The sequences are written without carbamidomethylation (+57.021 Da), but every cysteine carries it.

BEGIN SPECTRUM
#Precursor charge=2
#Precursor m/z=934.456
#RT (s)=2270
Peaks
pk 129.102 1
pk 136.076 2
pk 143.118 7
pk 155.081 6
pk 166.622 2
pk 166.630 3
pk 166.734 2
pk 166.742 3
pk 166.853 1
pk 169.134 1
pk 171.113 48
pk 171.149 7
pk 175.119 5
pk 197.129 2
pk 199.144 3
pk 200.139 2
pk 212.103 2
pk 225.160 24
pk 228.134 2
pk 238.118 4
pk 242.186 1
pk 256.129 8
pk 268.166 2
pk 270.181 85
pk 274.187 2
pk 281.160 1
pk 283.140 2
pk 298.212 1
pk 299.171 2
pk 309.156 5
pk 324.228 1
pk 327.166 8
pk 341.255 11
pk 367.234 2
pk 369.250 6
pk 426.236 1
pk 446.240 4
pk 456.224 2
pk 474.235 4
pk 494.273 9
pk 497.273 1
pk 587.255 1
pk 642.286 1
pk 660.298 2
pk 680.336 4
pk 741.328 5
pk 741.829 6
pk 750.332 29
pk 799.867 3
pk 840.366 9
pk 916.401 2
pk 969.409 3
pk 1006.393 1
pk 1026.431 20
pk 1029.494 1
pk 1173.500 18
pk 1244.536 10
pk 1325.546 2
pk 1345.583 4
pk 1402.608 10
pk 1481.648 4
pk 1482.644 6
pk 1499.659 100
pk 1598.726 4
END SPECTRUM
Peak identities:
- 175.119: y1 +R
- 274.187: y2 +V
- 494.273: y4 +GY
- 680.336: y6 +GE
- 840.366: y7 +C
- 969.409: y8 +E
- 1026.431: y9 +G
- 1173.500: y10 +F
- 587.255: y10^2
- 1244.536: y11 +A
- 1345.583: y12 +T
- 1402.608: y13 +G
- 1499.659: y14 +P
- 750.332: y14^2
- 1598.726: y15 +V
- 799.867: y15^2
- 171.113: b2 +VA
- 270.181: b3 +V
- 369.250: b4 +V
- 1481.648: y14-18
- 1482.644: y14-17
- 741.328: y14-18^2
- 143.118: a2
- 242.186: a3
- 341.255: a4
- 155.081: PG internal
- 169.134: VP-28 internal
- 171.149: VV-28 internal
- 197.129: VP internal
- 199.144: VV internal
- 238.118: PGT-18 internal
- 256.129: PGT internal
- 327.166: PGTA internal
- 367.234: AVVP internal
- 474.235: PGTAF internal
- 136.076: imm Y
- 741.829: y14-18^2+i
Interpretation: VAVVPGTAFGECGEGYVR
Estimated confidence: 0.99
Modified residues: only the fixed ones | Chemical formula: C82H126N22O26S | Calculated monoisotopic mass: 1866.8934 Da | Bonds covered: 14 of 17 | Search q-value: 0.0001 | Protein match: Aminotransferase (Cthe_0363, A3DCC2) | Taxon: Acetivibrio thermocellus | Neutral mass: 1866.897 Da | Residues the ladder does not order: V1-A2, G13-E14, G15-Y16

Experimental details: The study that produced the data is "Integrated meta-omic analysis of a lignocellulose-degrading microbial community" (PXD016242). Proteolysis was carried out with trypsin. MS2 spectra: HCD, acquired on Q Exactive.